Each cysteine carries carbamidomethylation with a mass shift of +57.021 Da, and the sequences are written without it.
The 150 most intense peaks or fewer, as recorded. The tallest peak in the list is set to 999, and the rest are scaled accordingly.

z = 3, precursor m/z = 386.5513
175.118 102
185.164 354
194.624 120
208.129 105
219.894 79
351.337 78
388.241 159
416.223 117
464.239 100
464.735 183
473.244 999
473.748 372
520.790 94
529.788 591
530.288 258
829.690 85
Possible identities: {"VLNTNIDGRR": "99%"}
Calculated mass: 1156.6313 Da; Explained intensity: 91%; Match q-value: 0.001; Protein match: Small ribosomal subunit protein uS13 (RPS18, P62269); Species: Homo sapiens; Observed mass: 1156.632 Da; Order not fixed by the main ion series: T4-D7, G8-R9
Identified fragments: y1+ at 175.118, a2+ at 185.164, y3++ at 194.624, y3+ at 388.241, y7++ at 416.223, y8-H2O++ at 464.239, y8-NH3++ at 464.735, y8++ at 473.244, y8++ isotope at 473.748, y9-H2O++ at 520.790, y9++ at 529.788, y9++ isotope at 530.288

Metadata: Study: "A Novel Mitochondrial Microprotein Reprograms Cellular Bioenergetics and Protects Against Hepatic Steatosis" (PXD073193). Sample organism: Homo sapiens. The peptides come from proteins digested with trypsin. Note that the data were acquired on Orbitrap Exploris 480 with HCD fragmentation.